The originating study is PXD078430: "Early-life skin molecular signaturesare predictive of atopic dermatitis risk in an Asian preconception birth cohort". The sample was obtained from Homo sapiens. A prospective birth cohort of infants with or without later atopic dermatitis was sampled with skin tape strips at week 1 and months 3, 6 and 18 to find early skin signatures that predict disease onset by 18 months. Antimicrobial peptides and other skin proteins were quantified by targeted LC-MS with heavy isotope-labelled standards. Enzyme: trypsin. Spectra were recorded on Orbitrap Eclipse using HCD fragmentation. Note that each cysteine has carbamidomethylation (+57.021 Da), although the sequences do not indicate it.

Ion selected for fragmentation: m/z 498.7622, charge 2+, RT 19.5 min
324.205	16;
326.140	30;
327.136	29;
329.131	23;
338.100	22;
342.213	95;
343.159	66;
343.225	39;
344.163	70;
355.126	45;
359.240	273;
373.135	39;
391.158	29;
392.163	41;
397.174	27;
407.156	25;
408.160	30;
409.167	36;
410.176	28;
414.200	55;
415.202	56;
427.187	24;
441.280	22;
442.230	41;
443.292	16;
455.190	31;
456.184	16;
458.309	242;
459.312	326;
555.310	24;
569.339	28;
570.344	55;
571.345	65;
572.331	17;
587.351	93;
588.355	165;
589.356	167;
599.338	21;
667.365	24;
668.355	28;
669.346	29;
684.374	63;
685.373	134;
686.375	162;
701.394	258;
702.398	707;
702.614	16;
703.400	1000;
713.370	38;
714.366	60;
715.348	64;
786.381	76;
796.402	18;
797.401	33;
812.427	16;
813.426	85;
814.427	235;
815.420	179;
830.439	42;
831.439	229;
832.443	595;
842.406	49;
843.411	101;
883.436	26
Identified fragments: 442.230 = y4, 555.310 = y5 +I, 715.348 = y6 +C, 786.381 = y7 +A, 883.436 = y8 +P
Likeliest peptide: IPACIAGER[+10.0083] (prob. 0.80)